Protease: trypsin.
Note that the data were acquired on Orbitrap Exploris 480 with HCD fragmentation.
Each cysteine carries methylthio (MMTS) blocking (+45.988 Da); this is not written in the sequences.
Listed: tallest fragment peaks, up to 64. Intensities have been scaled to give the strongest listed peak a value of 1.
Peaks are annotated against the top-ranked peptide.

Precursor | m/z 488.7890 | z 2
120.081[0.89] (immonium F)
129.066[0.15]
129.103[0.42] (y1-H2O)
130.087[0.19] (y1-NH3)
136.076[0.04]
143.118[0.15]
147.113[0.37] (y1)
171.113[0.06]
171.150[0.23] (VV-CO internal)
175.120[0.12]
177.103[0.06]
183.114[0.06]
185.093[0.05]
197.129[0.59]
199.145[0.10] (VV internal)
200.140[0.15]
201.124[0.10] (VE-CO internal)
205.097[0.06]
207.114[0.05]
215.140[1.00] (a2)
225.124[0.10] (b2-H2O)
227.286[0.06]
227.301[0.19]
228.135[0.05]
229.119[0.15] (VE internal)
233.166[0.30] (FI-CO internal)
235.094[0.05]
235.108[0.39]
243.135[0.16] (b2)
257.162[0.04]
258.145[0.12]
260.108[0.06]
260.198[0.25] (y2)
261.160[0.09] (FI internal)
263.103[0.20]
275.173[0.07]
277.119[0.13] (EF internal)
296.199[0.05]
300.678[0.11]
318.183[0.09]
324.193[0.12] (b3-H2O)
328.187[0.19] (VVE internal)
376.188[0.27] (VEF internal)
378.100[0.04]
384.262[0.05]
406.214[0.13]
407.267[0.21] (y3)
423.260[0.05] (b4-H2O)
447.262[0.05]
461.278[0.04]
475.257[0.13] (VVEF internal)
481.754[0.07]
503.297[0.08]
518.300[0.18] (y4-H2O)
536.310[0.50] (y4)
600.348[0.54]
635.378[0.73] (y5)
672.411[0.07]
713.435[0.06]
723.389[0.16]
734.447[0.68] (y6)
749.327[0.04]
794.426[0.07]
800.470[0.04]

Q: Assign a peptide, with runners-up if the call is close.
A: EIVVEFIK (99%)

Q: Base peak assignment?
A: At m/z 215.140: a2, corresponding to the first 2 residues (EI), charge 1+, minus CO.

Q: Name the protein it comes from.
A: Pre-mRNA-splicing factor 38 (PRP38, Q8LB54), residues 85 to 92; the same sequence is also encoded elsewhere (other genes: 1).

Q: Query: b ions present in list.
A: b2.

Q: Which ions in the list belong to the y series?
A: y1, y2, y3, y4, y5 and y6.